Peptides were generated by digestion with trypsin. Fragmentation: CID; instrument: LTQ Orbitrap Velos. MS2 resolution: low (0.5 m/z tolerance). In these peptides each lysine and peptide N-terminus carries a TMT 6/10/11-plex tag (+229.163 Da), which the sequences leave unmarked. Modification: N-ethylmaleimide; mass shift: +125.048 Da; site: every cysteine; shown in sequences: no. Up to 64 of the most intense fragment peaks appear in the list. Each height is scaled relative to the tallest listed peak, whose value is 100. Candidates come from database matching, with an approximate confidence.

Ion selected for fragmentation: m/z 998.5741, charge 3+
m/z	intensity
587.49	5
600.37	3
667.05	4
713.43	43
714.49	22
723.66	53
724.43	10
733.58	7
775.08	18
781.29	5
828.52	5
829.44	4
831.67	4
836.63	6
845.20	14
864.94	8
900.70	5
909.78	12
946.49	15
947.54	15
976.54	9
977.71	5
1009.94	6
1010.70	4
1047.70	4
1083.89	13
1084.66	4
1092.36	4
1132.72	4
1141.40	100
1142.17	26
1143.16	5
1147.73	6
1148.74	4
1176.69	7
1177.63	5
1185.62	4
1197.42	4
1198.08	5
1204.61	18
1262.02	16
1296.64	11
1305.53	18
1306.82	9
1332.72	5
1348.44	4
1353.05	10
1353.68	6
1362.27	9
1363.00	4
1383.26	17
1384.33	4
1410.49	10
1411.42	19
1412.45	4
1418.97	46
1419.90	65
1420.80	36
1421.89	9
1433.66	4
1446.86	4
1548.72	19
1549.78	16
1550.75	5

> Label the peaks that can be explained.
587.49 is b(1) | 600.37 is y(5) | 667.05 is y(9)^2 | 713.43 is y(6) | 714.49 is y(6) iso1 | 723.66 is y(10)^2 | 775.08 is b(9)^2 | 828.52 is y(7) | 831.67 is b(10)^2 | 845.20 is y(12)^2 | 909.78 is y(13)^2 | 976.54 is b(4) | 977.71 is b(4) iso1 | 1047.70 is b(5) | 1083.89 is b(12)^2 | 1141.40 is b(13)^2 | 1147.73 is y(17)^2 | 1176.69 is b(6) | 1177.63 is b(6) iso1 | 1185.62 is y(8) | 1204.61 is y(18)^2 | 1262.02 is b(15)^2 | 1296.64 is b(16)-NH3^2 or b(16)-H2O^2 | 1305.53 is b(7) or b(16)^2 | 1332.72 is y(9) | 1353.05 is b(17)-H2O^2 or b(17)-NH3^2 | 1410.49 is b(18)^2 | 1433.66 is b(8) | 1548.72 is b(9) | 1549.78 is b(9) iso1

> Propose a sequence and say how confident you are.
KLFEAEEQDLFKDIQSLPR
Conf.: near certain, 99%